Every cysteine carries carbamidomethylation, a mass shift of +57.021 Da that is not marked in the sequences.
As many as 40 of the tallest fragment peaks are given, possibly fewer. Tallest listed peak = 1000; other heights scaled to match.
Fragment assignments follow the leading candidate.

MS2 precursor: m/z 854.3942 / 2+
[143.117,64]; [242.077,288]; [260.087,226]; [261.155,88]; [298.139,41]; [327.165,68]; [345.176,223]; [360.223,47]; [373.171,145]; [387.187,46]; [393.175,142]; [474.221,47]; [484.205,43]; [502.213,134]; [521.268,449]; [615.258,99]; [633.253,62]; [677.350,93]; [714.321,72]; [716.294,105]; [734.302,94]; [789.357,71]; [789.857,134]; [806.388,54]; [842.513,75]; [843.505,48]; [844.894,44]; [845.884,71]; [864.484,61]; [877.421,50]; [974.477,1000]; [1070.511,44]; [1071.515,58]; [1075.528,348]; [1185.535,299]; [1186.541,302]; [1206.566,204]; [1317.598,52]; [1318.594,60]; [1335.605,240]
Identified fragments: 261.16 y2 +NK, 360.22 y3 +V, 677.35 y6 +STE, 806.39 y7 +E, 877.42 y8 +A, 974.48 y9 +P, 1075.53 y10 +T, 1206.57 y11 +M, 1335.61 y12 +E, 260.09 b3 +DSG, 373.17 b4 +I, 502.21 b5 +E, 633.25 b6 +M, 734.30 b7 +T, 789.36 y7-NH3, 1317.60 y12-H2O, 242.08 b3-H2O, 484.21 b5-H2O, 716.29 b7-H2O, 345.18 a4, 474.22 a5, 845.88 prec-NH3++, 298.14 internal PAE, 387.19 internal SGIE, 615.26 internal PAESTE, 1318.59 y12-H2O isotope
Likeliest peptide: DSGIEMTPAESTEVNK
Probability correct: 90%
Other contenders: none close
Modified residues: none
Cleavages seen: 10 of 15
From protein: Reticulon-1 (RTN1, Q16799)
Precursor neutral mass: 1706.774 Da
Residues whose order the peaks leave open: D1-G3, S11-E13, N15-K16

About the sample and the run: Source organism: Homo sapiens. The experiment used HCD for fragmentation.